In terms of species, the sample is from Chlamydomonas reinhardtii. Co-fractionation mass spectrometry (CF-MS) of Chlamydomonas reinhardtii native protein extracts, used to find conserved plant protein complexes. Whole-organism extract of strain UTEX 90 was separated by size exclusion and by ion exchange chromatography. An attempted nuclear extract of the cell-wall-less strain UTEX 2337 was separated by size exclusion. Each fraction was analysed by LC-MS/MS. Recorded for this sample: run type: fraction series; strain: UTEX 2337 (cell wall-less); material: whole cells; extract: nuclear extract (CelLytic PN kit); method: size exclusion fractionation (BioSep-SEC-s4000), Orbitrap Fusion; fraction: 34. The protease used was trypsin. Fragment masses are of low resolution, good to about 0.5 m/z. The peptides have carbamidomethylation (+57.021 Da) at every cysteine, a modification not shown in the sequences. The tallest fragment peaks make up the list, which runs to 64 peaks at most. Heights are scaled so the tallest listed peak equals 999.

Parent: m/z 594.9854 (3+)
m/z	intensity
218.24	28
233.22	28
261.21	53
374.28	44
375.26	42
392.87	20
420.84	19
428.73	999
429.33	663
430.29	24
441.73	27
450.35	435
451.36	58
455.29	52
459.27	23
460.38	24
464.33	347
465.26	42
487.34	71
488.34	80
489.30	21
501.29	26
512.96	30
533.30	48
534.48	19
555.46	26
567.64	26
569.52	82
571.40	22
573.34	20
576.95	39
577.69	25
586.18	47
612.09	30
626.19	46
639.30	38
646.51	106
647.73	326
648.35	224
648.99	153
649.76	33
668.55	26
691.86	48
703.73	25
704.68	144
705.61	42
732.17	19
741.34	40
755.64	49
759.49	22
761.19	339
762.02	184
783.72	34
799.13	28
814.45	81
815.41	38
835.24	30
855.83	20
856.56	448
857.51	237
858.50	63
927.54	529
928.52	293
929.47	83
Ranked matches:
1) IGWREDGIPILWEAK: 99%
Theoretical neutral mass: 1781.9465 Da | Mass error: -6.8 ppm | Backbone bonds with an ion: 7 of 14 | Source protein: phosphoribosylglycinamide formyltransferase 1 (CHLRE_12g550700v5, A0A2K3D664) | Observed mass: 1781.934 Da | Residues the ladder does not order: I1-E5, D6-G7, W12-E13, A14-K15
Annotation: 218.24 [y2]; 428.73 [y7(2+)]; 464.33 [b8(2+)]; 512.96 [b9(2+)]; 533.30 [y4]; 534.48 [y4 iso1]; 569.52 [b10(2+)]; 571.40 [y10(2+)]; 646.51 [y5]; 759.49 [y6]; 814.45 [b7]; 815.41 [b7 iso1]; 856.56 [y7]; 857.51 [y7 iso1]; 927.54 [b8]; 928.52 [b8 iso1]